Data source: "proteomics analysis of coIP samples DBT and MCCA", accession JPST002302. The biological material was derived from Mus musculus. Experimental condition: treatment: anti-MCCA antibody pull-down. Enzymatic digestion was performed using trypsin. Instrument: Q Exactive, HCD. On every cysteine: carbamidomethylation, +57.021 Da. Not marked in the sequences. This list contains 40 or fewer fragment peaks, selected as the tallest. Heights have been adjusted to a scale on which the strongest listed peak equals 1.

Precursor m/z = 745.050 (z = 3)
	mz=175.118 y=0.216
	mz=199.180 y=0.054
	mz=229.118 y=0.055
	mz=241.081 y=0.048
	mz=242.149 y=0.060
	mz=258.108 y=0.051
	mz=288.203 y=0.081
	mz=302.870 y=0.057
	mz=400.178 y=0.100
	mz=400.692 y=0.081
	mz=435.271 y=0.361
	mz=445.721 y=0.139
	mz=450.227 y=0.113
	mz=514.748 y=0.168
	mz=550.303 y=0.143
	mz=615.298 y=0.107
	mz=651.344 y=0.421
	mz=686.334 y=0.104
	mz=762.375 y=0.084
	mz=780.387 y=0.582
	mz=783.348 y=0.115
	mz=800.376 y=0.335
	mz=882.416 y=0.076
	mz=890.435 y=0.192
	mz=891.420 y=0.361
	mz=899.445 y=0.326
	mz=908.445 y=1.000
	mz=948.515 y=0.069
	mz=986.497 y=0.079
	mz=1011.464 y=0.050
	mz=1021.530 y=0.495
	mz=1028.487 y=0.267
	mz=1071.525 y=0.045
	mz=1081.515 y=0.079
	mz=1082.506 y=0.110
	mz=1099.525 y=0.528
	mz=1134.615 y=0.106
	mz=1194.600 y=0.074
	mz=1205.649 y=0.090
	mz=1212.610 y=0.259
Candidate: [+42.0106]-KSDLEANVEALIQETDFLR
ID confidence: probable, 85%
Modified residues: acetylation on the N-terminus; Molecular formula: C97H157N25O35; Monoisotopic mass: 2232.1274 Da; Share of listed intensity explained: 95%; Cleavages seen: 14 of 18; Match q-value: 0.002; Residues the ladder does not order: K1-E5
Annotation:
	mz=175.118 y=0.216 label=y1
	mz=199.180 y=0.054 label=none
	mz=229.118 y=0.055 label=int DL
	mz=241.081 y=0.048 label=none
	mz=242.149 y=0.060 label=int IQ
	mz=258.108 y=0.051 label=int QE
	mz=288.203 y=0.081 label=y2
	mz=302.870 y=0.057 label=none
	mz=400.178 y=0.100 label=none
	mz=400.692 y=0.081 label=b7++
	mz=435.271 y=0.361 label=y3
	mz=445.721 y=0.139 label=y7-H2O++
	mz=450.227 y=0.113 label=b8++
	mz=514.748 y=0.168 label=b9++
	mz=550.303 y=0.143 label=y4
	mz=615.298 y=0.107 label=b5
	mz=651.344 y=0.421 label=y5
	mz=686.334 y=0.104 label=b6
	mz=762.375 y=0.084 label=y6-H2O
	mz=780.387 y=0.582 label=y6
	mz=783.348 y=0.115 label=b7-NH3
	mz=800.376 y=0.335 label=b7
	mz=882.416 y=0.076 label=b8-NH3
	mz=890.435 y=0.192 label=y7-H2O
	mz=891.420 y=0.361 label=y7-NH3
	mz=899.445 y=0.326 label=b8
	mz=908.445 y=1.000 label=y7
	mz=948.515 y=0.069 label=none
	mz=986.497 y=0.079 label=none
	mz=1011.464 y=0.050 label=b9-NH3
	mz=1021.530 y=0.495 label=y8
	mz=1028.487 y=0.267 label=b9
	mz=1071.525 y=0.045 label=a10
	mz=1081.515 y=0.079 label=b10-H2O
	mz=1082.506 y=0.110 label=b10-NH3
	mz=1099.525 y=0.528 label=b10
	mz=1134.615 y=0.106 label=y9
	mz=1194.600 y=0.074 label=b11-H2O
	mz=1205.649 y=0.090 label=y10
	mz=1212.610 y=0.259 label=b11